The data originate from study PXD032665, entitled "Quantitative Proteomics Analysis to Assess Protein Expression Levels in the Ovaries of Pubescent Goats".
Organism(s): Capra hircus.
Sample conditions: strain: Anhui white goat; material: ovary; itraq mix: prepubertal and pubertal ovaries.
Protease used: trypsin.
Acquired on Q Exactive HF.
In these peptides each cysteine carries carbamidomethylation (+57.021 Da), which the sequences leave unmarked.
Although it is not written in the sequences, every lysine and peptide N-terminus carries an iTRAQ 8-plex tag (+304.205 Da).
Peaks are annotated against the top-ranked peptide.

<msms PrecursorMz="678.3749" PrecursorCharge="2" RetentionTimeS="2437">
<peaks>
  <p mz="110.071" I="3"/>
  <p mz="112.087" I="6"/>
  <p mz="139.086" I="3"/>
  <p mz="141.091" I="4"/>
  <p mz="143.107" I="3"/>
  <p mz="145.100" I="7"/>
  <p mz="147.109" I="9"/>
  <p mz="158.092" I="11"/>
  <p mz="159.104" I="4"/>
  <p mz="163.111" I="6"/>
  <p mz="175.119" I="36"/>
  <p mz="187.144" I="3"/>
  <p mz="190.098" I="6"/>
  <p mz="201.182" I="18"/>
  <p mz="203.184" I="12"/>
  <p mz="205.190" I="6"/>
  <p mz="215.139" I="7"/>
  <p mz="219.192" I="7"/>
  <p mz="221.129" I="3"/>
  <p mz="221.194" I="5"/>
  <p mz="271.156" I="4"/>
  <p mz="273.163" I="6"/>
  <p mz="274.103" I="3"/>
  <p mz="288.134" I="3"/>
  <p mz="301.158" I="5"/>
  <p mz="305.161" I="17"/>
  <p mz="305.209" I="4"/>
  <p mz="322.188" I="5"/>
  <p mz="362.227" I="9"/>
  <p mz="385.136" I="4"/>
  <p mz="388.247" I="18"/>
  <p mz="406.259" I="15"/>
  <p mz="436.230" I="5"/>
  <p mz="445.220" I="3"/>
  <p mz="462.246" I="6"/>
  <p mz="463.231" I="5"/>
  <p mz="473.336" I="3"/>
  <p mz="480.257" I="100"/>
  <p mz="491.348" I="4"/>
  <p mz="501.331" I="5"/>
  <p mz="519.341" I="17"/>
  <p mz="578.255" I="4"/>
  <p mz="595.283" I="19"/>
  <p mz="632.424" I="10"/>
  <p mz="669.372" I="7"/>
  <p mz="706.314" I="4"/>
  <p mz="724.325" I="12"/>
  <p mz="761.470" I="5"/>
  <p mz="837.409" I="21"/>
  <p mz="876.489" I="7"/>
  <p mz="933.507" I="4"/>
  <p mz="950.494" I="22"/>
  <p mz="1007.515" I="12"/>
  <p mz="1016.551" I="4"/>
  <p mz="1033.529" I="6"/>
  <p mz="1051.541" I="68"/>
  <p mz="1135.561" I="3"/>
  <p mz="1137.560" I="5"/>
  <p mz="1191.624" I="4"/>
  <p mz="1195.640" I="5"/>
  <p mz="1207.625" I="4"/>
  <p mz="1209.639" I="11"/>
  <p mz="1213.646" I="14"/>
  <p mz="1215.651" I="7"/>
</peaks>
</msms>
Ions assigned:
* 112.087 = R-NH3 immonium
* 158.092 = y1-NH3
* 175.119 = y1
* 274.103 = int(DGT)
* 305.161 = y2-NH3
* 322.188 = y2
* 406.259 = b1
* 462.246 = y4-H2O
* 463.231 = y4-NH3
* 480.257 = y4
* 491.348 = a2
* 501.331 = b2-H2O
* 519.341 = b2
* 578.255 = y5-NH3
* 595.283 = y5
* 632.424 = b3
* 669.372 = precursor-H2O 2+
* 706.314 = y6-H2O
* 724.325 = y6
* 761.470 = b4
* 837.409 = y7
* 876.489 = b5
* 950.494 = y8
* 1016.551 = b7-H2O
Best hit: TLLEDGTFR
Match confidence: almost certain
Share of listed intensity explained: 52% | Backbone bonds with an ion: 7 of 8 | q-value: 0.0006 | Source protein: NmrA-like family domain-containing protein 1 (NMRAL1, A0A8C2RGH6) | Measured neutral mass: 1354.735 Da | Residues whose order the peaks leave open: G6-T7